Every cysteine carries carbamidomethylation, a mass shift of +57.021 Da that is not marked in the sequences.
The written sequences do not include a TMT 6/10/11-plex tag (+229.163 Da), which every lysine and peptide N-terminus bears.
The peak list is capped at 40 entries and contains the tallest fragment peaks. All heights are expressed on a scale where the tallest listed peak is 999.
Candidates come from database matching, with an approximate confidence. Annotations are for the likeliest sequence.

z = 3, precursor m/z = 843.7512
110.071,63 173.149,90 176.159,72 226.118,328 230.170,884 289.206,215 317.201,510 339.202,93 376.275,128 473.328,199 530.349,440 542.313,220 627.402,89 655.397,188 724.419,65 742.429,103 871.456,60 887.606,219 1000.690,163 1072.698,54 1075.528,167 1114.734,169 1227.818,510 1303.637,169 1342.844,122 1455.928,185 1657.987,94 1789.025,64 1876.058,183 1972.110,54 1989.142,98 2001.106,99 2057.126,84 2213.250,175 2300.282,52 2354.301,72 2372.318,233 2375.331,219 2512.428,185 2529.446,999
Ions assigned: 110.071 immonium H, 230.170 whole tag, 376.275 y1, 871.456 y5
Candidate peptides:
* M(ox)ILDELQICCHSTCFK	60%

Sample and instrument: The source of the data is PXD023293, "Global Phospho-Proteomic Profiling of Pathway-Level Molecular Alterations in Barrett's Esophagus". Sample: Homo sapiens. Sample details: material: esophageal biopsy; multiplexed: Barrett's esophagus, paired adjacent normal and non-Barrett's control biopsies. Proteins were subjected to digestion with trypsin. Which instrument? Q Exactive HF-X. The software merged each recognised isotope cluster into one peak at charge 1.